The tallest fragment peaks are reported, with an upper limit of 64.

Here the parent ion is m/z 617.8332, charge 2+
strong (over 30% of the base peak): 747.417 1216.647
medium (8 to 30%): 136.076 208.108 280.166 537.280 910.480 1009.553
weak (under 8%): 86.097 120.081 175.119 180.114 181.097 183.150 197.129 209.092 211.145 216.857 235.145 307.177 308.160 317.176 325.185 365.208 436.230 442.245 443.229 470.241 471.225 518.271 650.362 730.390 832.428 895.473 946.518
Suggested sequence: QPVYPITGGFR - almost certain, 99%
PTMs: none
Explained intensity: 65%
Bond coverage: 7 of 10
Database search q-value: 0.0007
From protein: Lymphoid enhancer-binding factor 1 (LEF1, Q9UJU2)
Location: 216-226
Observed mass: 1233.652 Da
Order not shown by the fragments: Q1-P2, G8-F10
Interpreted peaks: 86.097 is imm(L/I); 120.081 is imm(F); 136.076 is imm(Y); 175.119 is y1; 183.150 is int PI-CO; 197.129 is int PV; 208.108 is b2-H2O; 209.092 is b2-NH3; 211.145 is int PI; 307.177 is b3-H2O; 308.160 is b3-NH3; 317.176 is y6-NH3^2; 325.185 is b3; 365.208 is y7-H2O^2; 436.230 is y4; 470.241 is b4-H2O; 471.225 is b4-NH3; 537.280 is y5; 650.362 is y6; 730.390 is y7-NH3; 747.417 is y7; 895.473 is b9-H2O; 910.480 is y8; 1009.553 is y9

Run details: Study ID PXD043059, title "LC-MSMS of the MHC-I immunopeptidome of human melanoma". Species sampled: Homo sapiens. Sample details: extract: MHC class I immunoprecipitated peptides. The peptides were analyzed without enzymatic digestion. Instrument: orbitrap.